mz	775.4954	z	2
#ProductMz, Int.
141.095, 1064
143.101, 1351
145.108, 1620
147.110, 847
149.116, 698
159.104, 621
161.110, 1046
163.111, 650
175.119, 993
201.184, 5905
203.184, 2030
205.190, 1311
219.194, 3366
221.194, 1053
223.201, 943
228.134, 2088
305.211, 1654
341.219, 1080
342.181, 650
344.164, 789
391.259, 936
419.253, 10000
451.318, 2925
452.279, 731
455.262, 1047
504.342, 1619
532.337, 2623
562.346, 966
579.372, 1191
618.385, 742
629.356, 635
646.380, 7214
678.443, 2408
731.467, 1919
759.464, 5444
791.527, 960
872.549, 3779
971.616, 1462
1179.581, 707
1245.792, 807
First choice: [iTRAQ8plex]-NINLIVQK[iTRAQ8plex]
Match confidence: firm
Matched intensity: 64%
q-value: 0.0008
Fragment annotation:
451.318,y1
579.372,y2
678.443,y3
791.527,y4
419.253,b1
532.337,b2
646.380,b3
759.464,b4
872.549,b5
971.616,b6
562.346,y2-17
629.356,b3-17
391.259,a1
504.342,a2
618.385,a3
731.467,a4
228.134,int IN
341.219,int INL
305.211,whole tag

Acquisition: The sample was taken from Phaeodactylum tricornutum. Conditions of this sample: material: cells. The sample was digested using trypsin. Instrument of acquisition: LTQ Orbitrap Velos.